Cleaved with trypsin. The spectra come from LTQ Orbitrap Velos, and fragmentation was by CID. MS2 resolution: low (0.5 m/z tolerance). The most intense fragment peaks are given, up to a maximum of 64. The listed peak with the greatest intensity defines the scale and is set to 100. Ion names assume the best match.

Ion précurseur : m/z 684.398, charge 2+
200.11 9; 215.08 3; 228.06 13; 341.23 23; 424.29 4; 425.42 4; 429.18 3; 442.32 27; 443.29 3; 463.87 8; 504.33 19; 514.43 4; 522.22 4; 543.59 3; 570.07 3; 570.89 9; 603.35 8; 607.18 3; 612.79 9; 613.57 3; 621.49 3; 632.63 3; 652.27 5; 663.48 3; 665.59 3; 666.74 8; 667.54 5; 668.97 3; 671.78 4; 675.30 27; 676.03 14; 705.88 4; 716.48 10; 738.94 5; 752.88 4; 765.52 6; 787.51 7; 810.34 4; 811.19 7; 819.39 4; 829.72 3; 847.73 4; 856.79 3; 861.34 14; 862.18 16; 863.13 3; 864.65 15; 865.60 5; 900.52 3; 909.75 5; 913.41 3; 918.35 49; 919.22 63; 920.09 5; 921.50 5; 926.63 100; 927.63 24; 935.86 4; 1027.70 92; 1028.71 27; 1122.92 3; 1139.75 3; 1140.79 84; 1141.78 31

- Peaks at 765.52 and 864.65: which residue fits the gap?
  Subtraction gives 99.13, which matches the residue mass of valine (V) (99.07).

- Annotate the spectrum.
  y9 = 926.63; y10 = 1027.70; y11 = 1140.79; y11 isotope = 1141.78; b4 = 442.32; y10 isotope = 1028.71; prec-H2O 2+ = 675.30; y9 isotope = 927.63; b3 = 341.23; y5 = 504.33; b8 = 864.65; b2 = 228.06; y7 = 716.48; a2 = 200.11; y11 2+ = 570.89; y6 = 603.35; y9 2+ = 463.87; b7 = 765.52; b8 isotope = 865.60; y10 2+ = 514.43; b4-NH3 = 425.42; b4-H2O = 424.29; b4 isotope = 443.29

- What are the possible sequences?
  NIITPILVGNEGK (near certain)

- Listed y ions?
  y5, y6, y7, y9, y10 and y11.

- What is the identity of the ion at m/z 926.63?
  The signal at m/z 926.63 is annotated y9: the last 9 residues (PILVGNEGK), charge 1+.

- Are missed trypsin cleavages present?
  None present.

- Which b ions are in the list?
  b2, b3, b4, b7 and b8.